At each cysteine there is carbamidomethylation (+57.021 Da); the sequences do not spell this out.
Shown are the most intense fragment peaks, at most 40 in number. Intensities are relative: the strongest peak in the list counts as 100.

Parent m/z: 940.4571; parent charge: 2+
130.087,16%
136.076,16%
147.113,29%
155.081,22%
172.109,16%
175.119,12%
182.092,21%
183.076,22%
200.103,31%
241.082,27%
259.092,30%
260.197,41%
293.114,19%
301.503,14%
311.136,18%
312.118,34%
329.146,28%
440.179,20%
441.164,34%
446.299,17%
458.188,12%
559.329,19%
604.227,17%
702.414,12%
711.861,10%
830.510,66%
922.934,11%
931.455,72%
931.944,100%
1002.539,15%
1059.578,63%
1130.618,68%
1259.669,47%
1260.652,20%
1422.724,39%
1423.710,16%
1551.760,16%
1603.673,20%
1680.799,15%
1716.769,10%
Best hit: QAEEYEAGGDLRDSVLK [99%]
Modified residues: none; Chemical formula: C79H126N22O31; Monoisotopic mass: 1878.8959 Da; Explained intensity: 87%; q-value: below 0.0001; Source protein: M48 family metallopeptidase (OGH68_11715, A0ABY6I8A6); Residues: 229-245; Organism: Streptomyces peucetius
Peak annotations:
mz,ion
147.113,y1
260.197,y2
446.299,y4
830.510,y7
1059.578,y10
1130.618,y11
1259.669,y12
1422.724,y13
711.861,y13^2
1551.760,y14
1680.799,y15
200.103,b2
329.146,b3
458.188,b4
130.087,y1-NH3
182.092,b2-H2O
183.076,b2-NH3
311.136,b3-H2O
312.118,b3-NH3
440.179,b4-H2O
441.164,b4-NH3
604.227,b5-NH3
1603.673,b15-NH3
1716.769,b16-NH3
172.109,a2
931.455,precursor-H2O^2
931.944,precursor-NH3^2
241.082,int EE-H2O
259.092,int EE
293.114,int EY
136.076,immonium Y

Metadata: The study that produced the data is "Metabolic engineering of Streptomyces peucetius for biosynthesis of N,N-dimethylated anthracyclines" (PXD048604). Biological source: Streptomyces peucetius subsp. caesius. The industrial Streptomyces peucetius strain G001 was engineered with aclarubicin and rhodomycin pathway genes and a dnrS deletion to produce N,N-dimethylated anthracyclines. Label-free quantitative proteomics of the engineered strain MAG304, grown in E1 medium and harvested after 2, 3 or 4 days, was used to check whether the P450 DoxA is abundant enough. The enzyme used for digestion was trypsin. Precursors were fragmented using HCD; instrument: Q Exactive HF.